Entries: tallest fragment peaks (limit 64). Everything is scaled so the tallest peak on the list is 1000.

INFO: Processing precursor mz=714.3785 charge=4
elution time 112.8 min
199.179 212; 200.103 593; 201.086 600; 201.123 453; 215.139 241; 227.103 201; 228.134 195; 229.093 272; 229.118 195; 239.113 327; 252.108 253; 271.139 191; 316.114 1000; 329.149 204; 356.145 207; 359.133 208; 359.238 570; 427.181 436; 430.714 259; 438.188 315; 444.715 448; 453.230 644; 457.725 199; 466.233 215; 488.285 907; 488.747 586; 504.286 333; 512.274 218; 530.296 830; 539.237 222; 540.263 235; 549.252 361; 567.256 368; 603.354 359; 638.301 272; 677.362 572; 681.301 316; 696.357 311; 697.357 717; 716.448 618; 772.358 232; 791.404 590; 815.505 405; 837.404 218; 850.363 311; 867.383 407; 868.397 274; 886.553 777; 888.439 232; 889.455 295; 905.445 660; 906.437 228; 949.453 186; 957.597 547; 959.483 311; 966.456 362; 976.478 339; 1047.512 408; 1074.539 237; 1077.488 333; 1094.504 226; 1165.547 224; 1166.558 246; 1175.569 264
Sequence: AEDLAQALEADKEGTVANAAAVLVK[+57.0215]GSR - very low
Measured neutral mass: 2853.485 Da
Labelled peaks:
  316.114 b3
  886.553 y8
  905.445 b18-NH3++
  716.448 y6
  201.086 b2
  957.597 y9
  815.505 y7
  603.354 y5
  976.478 b20-NH3++
  504.286 y4
  271.139 internal AQA
  949.453 b19++

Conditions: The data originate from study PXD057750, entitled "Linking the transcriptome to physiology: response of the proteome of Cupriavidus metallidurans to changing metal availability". Derived from Cupriavidus metallidurans CH34. Recorded for this sample: medium: Tris-buffered mineral salt medium with sodium gluconate. Digestion enzyme: trypsin. The fragmentation method was HCD, and the measurements were made on Orbitrap Exploris 480.